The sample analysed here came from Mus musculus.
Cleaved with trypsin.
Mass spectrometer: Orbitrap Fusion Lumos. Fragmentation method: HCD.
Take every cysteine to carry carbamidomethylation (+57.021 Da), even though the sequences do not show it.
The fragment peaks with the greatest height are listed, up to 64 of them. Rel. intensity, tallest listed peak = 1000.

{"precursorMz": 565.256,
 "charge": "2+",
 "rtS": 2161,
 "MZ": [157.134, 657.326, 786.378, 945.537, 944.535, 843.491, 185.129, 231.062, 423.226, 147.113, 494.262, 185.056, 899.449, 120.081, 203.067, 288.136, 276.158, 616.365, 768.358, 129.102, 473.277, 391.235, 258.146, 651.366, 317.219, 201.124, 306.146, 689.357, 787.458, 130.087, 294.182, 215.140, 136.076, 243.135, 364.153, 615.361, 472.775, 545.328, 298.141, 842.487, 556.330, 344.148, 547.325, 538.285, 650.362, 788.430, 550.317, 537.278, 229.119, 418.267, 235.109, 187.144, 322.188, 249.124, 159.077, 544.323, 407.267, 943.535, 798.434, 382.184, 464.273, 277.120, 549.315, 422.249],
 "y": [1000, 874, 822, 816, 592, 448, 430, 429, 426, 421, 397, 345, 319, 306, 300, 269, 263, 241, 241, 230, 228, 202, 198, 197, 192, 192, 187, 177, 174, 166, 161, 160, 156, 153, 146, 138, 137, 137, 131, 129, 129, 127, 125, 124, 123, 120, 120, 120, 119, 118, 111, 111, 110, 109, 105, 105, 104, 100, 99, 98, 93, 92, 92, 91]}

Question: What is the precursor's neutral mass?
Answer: With 1.00728 as the proton mass, (m/z − 1.00728) × 2 = 1128.497 Da.

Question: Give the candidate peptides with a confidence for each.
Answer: DDLEYAFEK (near certain)

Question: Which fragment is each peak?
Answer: 120.081: immonium F, 129.102: y(1)-H2O+, 130.087: y(1)-NH3+, 136.076: immonium Y, 147.113: y(1)+, 203.067: a(2)+, 231.062: b(2)+, 258.146: y(2)-H2O+, 276.158: y(2)+, 344.148: b(3)+, 364.153: internal EYA, 423.226: y(3)+, 494.262: y(4)+, 657.326: y(5)+, 768.358: y(6)-H2O+, 786.378: y(6)+, 899.449: y(7)+
Likely also present: ALTGGIAHLFK/2 at m/z 564.33, with 185.129: b(2)+, 294.182: y(2)+, 407.267: y(3)+, 544.323: y(4)+, 615.361: y(5)+, 842.487: y(8)+, 943.535: y(9)+